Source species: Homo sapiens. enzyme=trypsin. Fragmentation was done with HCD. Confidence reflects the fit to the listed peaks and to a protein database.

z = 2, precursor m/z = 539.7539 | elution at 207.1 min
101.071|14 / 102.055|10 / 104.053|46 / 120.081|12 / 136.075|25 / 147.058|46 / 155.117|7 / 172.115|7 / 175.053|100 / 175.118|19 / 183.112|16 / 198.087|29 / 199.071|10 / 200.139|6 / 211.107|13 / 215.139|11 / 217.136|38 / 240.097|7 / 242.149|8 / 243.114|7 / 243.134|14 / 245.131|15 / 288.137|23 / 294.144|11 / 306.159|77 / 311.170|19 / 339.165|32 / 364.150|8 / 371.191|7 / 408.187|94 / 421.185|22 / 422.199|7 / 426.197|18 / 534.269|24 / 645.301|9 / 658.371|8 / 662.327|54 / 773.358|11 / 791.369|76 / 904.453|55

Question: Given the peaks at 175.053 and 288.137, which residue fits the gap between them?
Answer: For a gap of 113.084, the match is leucine or isoleucine (L/I), with residue mass 113.084.

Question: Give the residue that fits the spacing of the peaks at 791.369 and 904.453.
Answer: The interval measures 113.084 and matches leucine or isoleucine (L/I), residue mass 113.084.

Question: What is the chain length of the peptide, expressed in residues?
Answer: Length: 8 residues.

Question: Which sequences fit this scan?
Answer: [Carbamyl]-MLEQLDMR, confident

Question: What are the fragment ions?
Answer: 101.071 Imm-Q, 102.055 Imm-E, 104.053 Imm-M, 147.058 a1+, 175.053 b1+, 175.118 y1+, 215.139 int LE-CO, 242.149 int QL, 243.134 int LE, 288.137 b2+, 306.159 y2+, 371.191 int LEQ, 421.185 y3+, 534.269 y4+, 645.301 y5-NH3+, 662.327 y5+, 791.369 y6+, 904.453 y7+

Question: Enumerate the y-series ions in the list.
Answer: y1, y2, y3, y4, y5, y6 and y7.

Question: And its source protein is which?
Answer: ATP-dependent RNA helicase DDX39A (DDX39A, O00148), residues 200 to 207; the same sequence is also encoded elsewhere (other genes: 1).